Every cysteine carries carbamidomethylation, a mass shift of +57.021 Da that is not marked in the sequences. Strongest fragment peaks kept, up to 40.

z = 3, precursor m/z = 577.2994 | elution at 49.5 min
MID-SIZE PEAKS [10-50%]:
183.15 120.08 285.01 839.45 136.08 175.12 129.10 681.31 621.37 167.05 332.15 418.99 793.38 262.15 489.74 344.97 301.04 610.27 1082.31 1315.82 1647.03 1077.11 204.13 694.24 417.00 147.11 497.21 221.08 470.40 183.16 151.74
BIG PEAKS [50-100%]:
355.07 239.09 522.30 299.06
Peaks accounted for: {"y1": 175.12, "y4": 522.30, "y5": 621.37, "y7": 839.45, "b5": 610.27, "b6": 681.31, "b9^2": 489.74, "b6-H2O^2": 332.15, "Imm-Y": 136.08}
Peptide: AYHHTAPISMVYALR (confidence 0.99)
Chemical formula: C79H120N22O20S; Calculated mass: 1728.8770 Da; Mass error: -0.4 ppm; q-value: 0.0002; Source protein: Purine catabolism protein PucG (pucG, A0A0K2G960); Taxon: Nitrospira moscoviensis; Precursor neutral mass: 1728.876 Da; Order not shown by the fragments: A1-T5, P7-I8, Y12-L14

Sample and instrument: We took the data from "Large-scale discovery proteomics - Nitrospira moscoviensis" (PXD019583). Sampled organism(s): Nitrospira moscoviensis. Conditions of this sample: run type: fraction series; strain: M-1; genome: NZ_CP011801.1; material: cells; medium: NOB mineral salts medium with nitrite; setting: membrane bioreactor, steady state; extract: soluble protein fraction, high pH reversed-phase fractionated; fraction: high pH fraction 8. Proteolysis was carried out with trypsin. What were the spectra measured on? Q Exactive.